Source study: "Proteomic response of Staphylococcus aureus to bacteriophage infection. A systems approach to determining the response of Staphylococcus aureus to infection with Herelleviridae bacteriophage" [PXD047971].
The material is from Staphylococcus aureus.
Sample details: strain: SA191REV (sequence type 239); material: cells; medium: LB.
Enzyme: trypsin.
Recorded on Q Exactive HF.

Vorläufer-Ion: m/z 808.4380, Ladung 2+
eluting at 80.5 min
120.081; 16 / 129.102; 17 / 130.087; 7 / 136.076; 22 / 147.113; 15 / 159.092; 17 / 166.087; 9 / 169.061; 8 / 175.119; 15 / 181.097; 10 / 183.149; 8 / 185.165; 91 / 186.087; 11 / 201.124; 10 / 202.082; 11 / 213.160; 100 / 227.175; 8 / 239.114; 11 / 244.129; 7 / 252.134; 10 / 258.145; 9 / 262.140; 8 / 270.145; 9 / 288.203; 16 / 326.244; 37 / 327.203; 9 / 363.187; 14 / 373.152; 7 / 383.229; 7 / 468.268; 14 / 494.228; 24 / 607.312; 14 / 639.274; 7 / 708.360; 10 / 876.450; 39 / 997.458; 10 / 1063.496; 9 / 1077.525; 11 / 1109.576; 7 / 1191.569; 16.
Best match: VILVNSNPATIMTDK
Posterior probability: 99%
Other contenders: none
Mods: none
Theoretical neutral mass: 1614.8651 Da
Precursor error: -2.3 ppm
Explained intensity: 68%
Backbone bonds with an ion: 11 of 14
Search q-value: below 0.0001
Species: Staphylococcus aureus
Peak annotations:
- 129.102: y1-H2O
- 130.087: y1-NH3
- 147.113: y1
- 185.165: a2
- 202.082: int(NS)
- 213.160: b2
- 227.175: int(IL)
- 244.129: y2-H2O
- 252.134: int(PAT-H2O)
- 262.140: y2
- 270.145: int(PAT)
- 326.244: b3
- 327.203: int(LVN)
- 363.187: y3
- 383.229: int(PATI)
- 494.228: y4
- 607.312: y5
- 708.360: y6
- 876.450: y8
- 1077.525: y10
- 1191.569: y11